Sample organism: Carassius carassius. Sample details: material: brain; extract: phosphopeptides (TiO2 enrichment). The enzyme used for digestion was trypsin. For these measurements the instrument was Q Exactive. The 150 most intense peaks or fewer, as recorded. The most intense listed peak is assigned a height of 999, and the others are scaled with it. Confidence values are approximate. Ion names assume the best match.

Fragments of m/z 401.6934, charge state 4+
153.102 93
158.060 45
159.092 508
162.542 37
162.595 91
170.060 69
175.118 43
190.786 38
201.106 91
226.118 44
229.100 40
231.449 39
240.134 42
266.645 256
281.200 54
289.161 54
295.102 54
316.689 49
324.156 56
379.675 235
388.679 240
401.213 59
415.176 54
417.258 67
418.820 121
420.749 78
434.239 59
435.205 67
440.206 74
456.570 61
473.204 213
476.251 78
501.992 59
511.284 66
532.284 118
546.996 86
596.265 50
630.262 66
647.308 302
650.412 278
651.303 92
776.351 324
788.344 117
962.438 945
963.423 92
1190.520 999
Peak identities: 159.092 = immonium W; 201.106 = int(PM-28); 229.100 = int(PM); 266.645 = y4^2; 324.156 = y5^2; 379.675 = y6-18^2; 388.679 = y6^2; 415.176 = int(PMW); 417.258 = y3; 440.206 = y10^3; 473.204 = y7-17^2; 511.284 = b5; 532.284 = y4; 647.308 = y5; 651.303 = y10-17^2; 776.351 = y6; 962.438 = y7; 1190.520 = y9
Matches:
1. DGIKPMWEDDRNK, confident
PTMs: none | Error: -1.0 ppm | Matched intensity: 70%